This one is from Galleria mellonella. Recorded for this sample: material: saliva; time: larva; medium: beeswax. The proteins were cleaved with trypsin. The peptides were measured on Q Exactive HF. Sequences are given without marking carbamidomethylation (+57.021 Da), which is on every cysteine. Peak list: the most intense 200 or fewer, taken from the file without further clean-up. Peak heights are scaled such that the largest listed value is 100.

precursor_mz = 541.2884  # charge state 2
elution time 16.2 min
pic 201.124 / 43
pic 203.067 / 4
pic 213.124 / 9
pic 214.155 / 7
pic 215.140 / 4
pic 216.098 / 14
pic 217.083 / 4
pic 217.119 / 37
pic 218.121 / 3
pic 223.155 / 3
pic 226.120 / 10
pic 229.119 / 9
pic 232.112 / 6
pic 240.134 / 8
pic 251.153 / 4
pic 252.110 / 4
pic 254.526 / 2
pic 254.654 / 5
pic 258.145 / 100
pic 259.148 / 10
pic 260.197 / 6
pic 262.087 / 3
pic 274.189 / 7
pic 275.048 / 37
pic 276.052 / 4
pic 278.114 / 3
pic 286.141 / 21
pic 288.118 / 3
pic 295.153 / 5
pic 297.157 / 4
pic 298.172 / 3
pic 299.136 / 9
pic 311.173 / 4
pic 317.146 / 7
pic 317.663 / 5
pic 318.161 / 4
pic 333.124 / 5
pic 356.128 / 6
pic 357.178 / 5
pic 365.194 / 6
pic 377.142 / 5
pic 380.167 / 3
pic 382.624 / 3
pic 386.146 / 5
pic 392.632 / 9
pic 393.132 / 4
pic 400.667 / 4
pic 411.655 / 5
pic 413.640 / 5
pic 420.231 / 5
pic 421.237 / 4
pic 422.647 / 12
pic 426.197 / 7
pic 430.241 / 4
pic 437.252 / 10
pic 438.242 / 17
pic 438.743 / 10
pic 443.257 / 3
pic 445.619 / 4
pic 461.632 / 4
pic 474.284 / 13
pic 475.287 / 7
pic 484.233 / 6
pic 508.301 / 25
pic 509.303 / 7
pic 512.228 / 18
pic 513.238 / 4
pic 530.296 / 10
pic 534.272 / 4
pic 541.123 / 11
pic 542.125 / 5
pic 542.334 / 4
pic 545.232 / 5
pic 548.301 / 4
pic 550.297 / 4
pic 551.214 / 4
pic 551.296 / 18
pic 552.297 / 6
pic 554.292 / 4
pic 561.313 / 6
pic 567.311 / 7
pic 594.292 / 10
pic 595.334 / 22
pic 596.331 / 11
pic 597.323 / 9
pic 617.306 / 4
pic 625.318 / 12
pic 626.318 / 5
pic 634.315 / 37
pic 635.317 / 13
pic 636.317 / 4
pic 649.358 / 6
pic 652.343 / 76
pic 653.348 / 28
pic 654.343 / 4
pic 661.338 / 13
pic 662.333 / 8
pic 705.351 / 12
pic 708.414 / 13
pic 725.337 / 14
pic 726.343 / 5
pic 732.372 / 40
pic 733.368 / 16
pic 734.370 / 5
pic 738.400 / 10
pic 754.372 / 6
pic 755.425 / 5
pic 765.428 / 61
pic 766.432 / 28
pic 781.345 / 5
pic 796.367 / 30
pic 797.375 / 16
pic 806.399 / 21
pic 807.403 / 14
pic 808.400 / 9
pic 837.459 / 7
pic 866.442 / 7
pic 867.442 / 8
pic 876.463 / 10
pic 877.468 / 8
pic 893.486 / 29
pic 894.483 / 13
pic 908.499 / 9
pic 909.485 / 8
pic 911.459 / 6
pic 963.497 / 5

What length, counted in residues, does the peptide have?
The peptide is 9 residues long.

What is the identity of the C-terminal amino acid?
The residue is arginine (R).

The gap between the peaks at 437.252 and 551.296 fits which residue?
The match is asparagine (N): gap 114.044, residue mass 114.043.

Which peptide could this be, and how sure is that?
TSQITNYVR, probability 99%

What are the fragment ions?
274.189 y2, 299.136 b3-H2O, 317.146 b3, 437.252 y3, 438.242 y7-H2O++, 438.743 y7-H2O++ isotope, 534.272 y4-NH3, 551.296 y4, 552.297 y4 isotope, 652.343 y5, 653.348 y5 isotope, 765.428 y6, 766.432 y6 isotope, 876.463 y7-NH3, 877.468 y7-NH3 isotope, 893.486 y7, 894.483 y7 isotope, 963.497 y8-NH3

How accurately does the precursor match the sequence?
Theoretical m/z 541.2855; mass error +5.4 ppm.

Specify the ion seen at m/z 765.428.
That's y6 at m/z 765.428, in other words the last 6 residues (ITNYVR), charge 1+.

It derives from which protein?
Gastric triacylglycerol lipase-like (LOC113512065, A0ABM3ME14), residues 37 to 45.

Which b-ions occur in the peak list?
b3.